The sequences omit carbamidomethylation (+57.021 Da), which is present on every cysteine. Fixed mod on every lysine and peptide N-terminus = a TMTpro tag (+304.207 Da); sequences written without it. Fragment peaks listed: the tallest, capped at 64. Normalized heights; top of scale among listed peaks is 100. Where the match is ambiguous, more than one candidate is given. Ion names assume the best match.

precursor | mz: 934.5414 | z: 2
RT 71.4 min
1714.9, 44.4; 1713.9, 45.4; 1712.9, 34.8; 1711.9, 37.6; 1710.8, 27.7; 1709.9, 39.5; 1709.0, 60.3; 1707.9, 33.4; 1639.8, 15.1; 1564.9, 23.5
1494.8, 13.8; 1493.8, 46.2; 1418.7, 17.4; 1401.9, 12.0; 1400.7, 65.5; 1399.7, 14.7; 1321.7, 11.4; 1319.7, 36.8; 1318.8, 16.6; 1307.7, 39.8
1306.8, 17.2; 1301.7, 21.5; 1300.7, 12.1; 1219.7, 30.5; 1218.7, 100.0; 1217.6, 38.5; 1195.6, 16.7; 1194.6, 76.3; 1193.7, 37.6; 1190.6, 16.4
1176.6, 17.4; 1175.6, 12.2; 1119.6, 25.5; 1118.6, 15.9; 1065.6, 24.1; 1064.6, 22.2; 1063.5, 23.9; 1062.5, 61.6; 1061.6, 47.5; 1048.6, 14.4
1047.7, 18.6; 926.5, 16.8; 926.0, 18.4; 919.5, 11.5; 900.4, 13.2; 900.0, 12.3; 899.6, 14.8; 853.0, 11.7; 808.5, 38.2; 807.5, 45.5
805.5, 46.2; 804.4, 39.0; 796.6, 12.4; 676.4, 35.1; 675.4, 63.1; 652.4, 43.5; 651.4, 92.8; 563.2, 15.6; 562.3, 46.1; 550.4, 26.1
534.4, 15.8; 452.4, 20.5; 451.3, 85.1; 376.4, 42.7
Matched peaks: 651.4 = y3, 451.3 = y1, 1400.7 = b10-NH3, 675.4 = b3, 1061.6 = b6, 562.3 = b2, 807.5 = y5, 652.4 = y3 isotope, 376.4 = b1, 804.4 = b4, 1217.6 = b8, 1193.7 = y8, 676.4 = b3 isotope, 550.4 = y2, 1064.6 = y7, 1301.7 = b9-NH3, 452.4 = y1 isotope, 1176.6 = y8-NH3, 1306.8 = y9, 1318.8 = b9, 1118.6 = b7, 534.4 = a2, 563.2 = b2 isotope, 1399.7 = b10-H2O, 1175.6 = y8-H2O, 1300.7 = b9-H2O, 1401.9 = b10-NH3 isotope, 919.5 = y6-NH3
Peptide: AWIEQEGVTVK [99%]
Modified residues: only the fixed ones
Elemental formula: C73[13C]14H140N16[15N]4O24
Calculated mass: 1867.0700 Da
Precursor error: -1.0 ppm
Share of listed intensity explained: 45%
Cleavages seen: 9 of 10
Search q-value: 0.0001
Species: Homo sapiens
Measured neutral mass: 1867.068 Da
Residues whose order the peaks leave open: Q5-E6

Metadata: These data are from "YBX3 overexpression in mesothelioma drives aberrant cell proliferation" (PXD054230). The sample originates from Homo sapiens. Recorded for this sample: material: cultured cells; mixed conditions: mesothelioma patient-derived cell lines 7T, 8T, 13T and healthy primary control cells. The digesting enzyme was trypsin. Recorded with CID fragmentation (instrument: Orbitrap Fusion Lumos). The fragment scans are low resolution (about ±0.5 m/z).